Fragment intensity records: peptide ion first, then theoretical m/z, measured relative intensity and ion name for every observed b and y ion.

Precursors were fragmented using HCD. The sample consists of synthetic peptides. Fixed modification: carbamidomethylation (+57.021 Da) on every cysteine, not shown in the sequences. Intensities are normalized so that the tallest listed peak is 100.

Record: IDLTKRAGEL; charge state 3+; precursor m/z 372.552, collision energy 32
* {132.102, 24%} <y1>
* {229.118, 30%} <b2>
* {337.203, 4%} <y6²⁺>
* {387.727, 28%} <y7²⁺>
* {444.269, 15%} <y8²⁺>
* {492.777, 7%} <b9²⁺>
* {501.783, 22%} <y9²⁺>
* {545.304, 22%} <y5>
* {673.399, 49%} <y6>
* {774.447, 100%} <y7>

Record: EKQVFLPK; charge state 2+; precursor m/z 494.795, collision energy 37
* {147.113, 17%} <y1>
* {244.166, 100%} <y2>
* {258.145, 5%} <b2>
* {357.250, 11%} <y3>
* {386.203, 7%} <b3>
* {430.274, 3%} <y7²⁺>
* {485.272, 2%} <b4>
* {504.318, 10%} <y4>
* {603.386, 8%} <y5>
* {632.340, 2%} <b5>
* {731.445, 11%} <y6>
* {745.424, 1%} <b6>

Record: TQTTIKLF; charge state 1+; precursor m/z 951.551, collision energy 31
* {230.114, 100%} <b2>
* {279.170, 9%} <y2>
* {331.161, 28%} <b3>
* {407.265, 89%} <y3>
* {432.209, 53%} <b4>
* {520.349, 11%} <y4>
* {545.293, 28%} <b5>
* {673.388, 13%} <b6>
* {722.445, 11%} <y6>
* {786.472, 92%} <b7>

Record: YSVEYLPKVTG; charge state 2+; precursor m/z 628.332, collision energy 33
* {177.087, 12%} <y2>
* {251.103, 43%} <b2>
* {276.155, 3%} <y3>
* {350.171, 4%} <b3>
* {404.250, 6%} <y4>
* {479.214, 13%} <b4>
* {501.303, 100%} <y5>
* {614.387, 19%} <y6>
* {642.277, 2%} <b5>
* {755.361, 1%} <b6>
* {777.451, 21%} <y7>
* {906.493, 17%} <y8>
* {1005.562, 9%} <y9>
* {1079.577, 3%} <b9>
* {1092.594, 7%} <y10>

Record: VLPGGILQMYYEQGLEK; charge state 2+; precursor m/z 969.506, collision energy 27
* {147.113, 2%} <y1>
* {213.160, 2%} <b2>
* {276.155, 2%} <y2>
* {424.255, 2%} <b5>
* {446.261, 3%} <y4>
* {537.340, 2%} <b6>
* {574.320, 3%} <y5>
* {650.424, 1%} <b7>
* {703.362, 3%} <y6>
* {863.429, 100%} <y15²⁺>
* {866.425, 6%} <y7>
* {919.971, 4%} <y16²⁺>
* {1029.489, 8%} <y8>
* {1160.529, 10%} <y9>
* {1288.588, 11%} <y10>
* {1401.672, 11%} <y11>
* {1571.777, 1%} <y13>
* {1628.799, 2%} <y14>
* {1725.852, 5%} <y15>

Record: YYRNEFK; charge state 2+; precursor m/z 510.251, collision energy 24
* {147.113, 30%} <y1>
* {294.181, 83%} <y2>
* {299.143, 9%} <b4²⁺>
* {327.134, 2%} <b2>
* {363.664, 4%} <b5²⁺>
* {428.719, 6%} <y6²⁺>
* {437.198, 3%} <b6²⁺>
* {483.235, 3%} <b3>
* {537.267, 2%} <y4>
* {597.278, 4%} <b4>
* {693.368, 7%} <y5>
* {726.321, 100%} <b5>
* {856.431, 5%} <y6>
* {873.389, 49%} <b6>

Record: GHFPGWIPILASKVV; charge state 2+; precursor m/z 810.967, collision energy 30
* {195.088, 87%} <b2>
* {217.155, 2%} <y2>
* {342.156, 100%} <b3>
* {345.250, 3%} <y3>
* {432.282, 4%} <y4>
* {446.727, 4%} <b8²⁺>
* {503.319, 3%} <y5>
* {595.329, 2%} <b11²⁺>
* {616.403, 4%} <y6>
* {682.310, 7%} <b6>
* {713.926, 5%} <y13²⁺>
* {752.427, 5%} <b14²⁺>
* {795.394, 28%} <b7>
* {826.540, 22%} <y8>
* {939.624, 3%} <y9>
* {1005.531, 4%} <b9>
* {1118.615, 4%} <b10>
* {1182.724, 3%} <y11>
* {1189.652, 9%} <b11>
* {1276.684, 6%} <b12>
* {1279.777, 44%} <y12>
* {1426.846, 8%} <y13>

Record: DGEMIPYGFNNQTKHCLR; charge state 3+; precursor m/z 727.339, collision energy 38
* {173.056, 23%} <b2>
* {175.119, 55%} <y1>
* {288.203, 10%} <y2>
* {302.098, 100%} <b3>
* {433.139, 17%} <b4>
* {448.234, 24%} <y3>
* {585.293, 34%} <y4>
* {659.328, 8%} <y10²⁺>
* {687.838, 18%} <y11²⁺>
* {713.388, 14%} <y5>
* {769.370, 8%} <y12²⁺>
* {814.435, 20%} <y6>
* {817.896, 26%} <y13²⁺>
* {942.494, 11%} <y7>
* {1056.537, 20%} <y8>
* {1170.580, 18%} <y9>
* {1374.670, 18%} <y11>

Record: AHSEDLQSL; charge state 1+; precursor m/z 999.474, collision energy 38
* {132.102, 2%} <y1>
* {209.103, 100%} <b2>
* {296.135, 25%} <b3>
* {425.178, 7%} <b4>
* {540.205, 28%} <b5>
* {653.289, 8%} <b6>

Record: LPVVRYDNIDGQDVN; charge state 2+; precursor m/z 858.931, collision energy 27
* {133.061, 9%} <y1>
* {211.144, 8%} <b2>
* {232.129, 7%} <y2>
* {310.213, 7%} <b3>
* {347.156, 3%} <y3>
* {409.281, 3%} <b4>
* {475.215, 2%} <y4>
* {479.261, 2%} <b8²⁺>
* {532.236, 3%} <y5>
* {535.803, 2%} <b9²⁺>
* {565.382, 7%} <b5>
* {593.317, 12%} <b10²⁺>
* {621.828, 3%} <b11²⁺>
* {647.263, 4%} <y6>
* {685.857, 10%} <b12²⁺>
* {728.445, 4%} <b6>
* {743.370, 100%} <b13²⁺>
* {760.347, 1%} <y7>
* {792.904, 9%} <b14²⁺>
* {802.389, 2%} <y14²⁺>
* {843.472, 10%} <b7>
* {957.515, 12%} <b8>
* {1070.599, 25%} <b9>
* {1185.626, 20%} <b10>
* {1242.648, 6%} <b11>
* {1308.582, 3%} <y11>
* {1370.706, 10%} <b12>
* {1407.650, 2%} <y12>
* {1485.733, 12%} <b13>
* {1506.718, 1%} <y13>

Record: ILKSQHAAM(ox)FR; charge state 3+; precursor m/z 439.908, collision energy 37
* {175.119, 69%} <y1>
* {227.175, 18%} <b2>
* {322.187, 27%} <y2>
* {374.682, 64%} <y6²⁺>
* {469.223, 16%} <y3>
* {482.227, 33%} <y8²⁺>
* {540.260, 64%} <y4>
* {546.274, 36%} <y9²⁺>
* {602.816, 9%} <y10²⁺>
* {611.297, 100%} <y5>
* {707.420, 7%} <b6>
* {748.356, 69%} <y6>
* {876.414, 11%} <y7>
* {963.447, 24%} <y8>

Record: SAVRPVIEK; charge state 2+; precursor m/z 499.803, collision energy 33
* {147.113, 65%} <y1>
* {159.076, 12%} <b2>
* {256.153, 4%} <b5²⁺>
* {258.145, 55%} <b3>
* {276.155, 32%} <y2>
* {305.687, 7%} <b6²⁺>
* {362.229, 3%} <b7²⁺>
* {389.239, 10%} <y3>
* {414.246, 23%} <b4>
* {420.769, 4%} <y7²⁺>
* {426.751, 3%} <b8²⁺>
* {456.287, 5%} <y8²⁺>
* {511.299, 2%} <b5>
* {585.361, 11%} <y5>
* {610.367, 81%} <b6>
* {723.451, 100%} <b7>
* {741.462, 7%} <y6>
* {840.530, 11%} <y7>
* {852.494, 88%} <b8>
* {911.567, 2%} <y8>

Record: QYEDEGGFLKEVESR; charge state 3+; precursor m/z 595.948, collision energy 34
* {175.119, 25%} <y1>
* {262.151, 37%} <y2>
* {292.129, 3%} <b2>
* {374.203, 18%} <y6²⁺>
* {391.194, 21%} <y3>
* {430.745, 10%} <y7²⁺>
* {490.262, 51%} <y4>
* {504.280, 5%} <y8²⁺>
* {532.790, 16%} <y9²⁺>
* {561.301, 58%} <y10²⁺>
* {584.269, 10%} <b10²⁺>
* {619.305, 100%} <y5>
* {625.822, 43%} <y11²⁺>
* {683.336, 64%} <y12²⁺>
* {747.400, 85%} <y6>
* {747.857, 47%} <y13²⁺>
* {829.389, 13%} <y14²⁺>
* {860.484, 39%} <y7>
* {1007.552, 12%} <y8>
* {1121.595, 16%} <y10>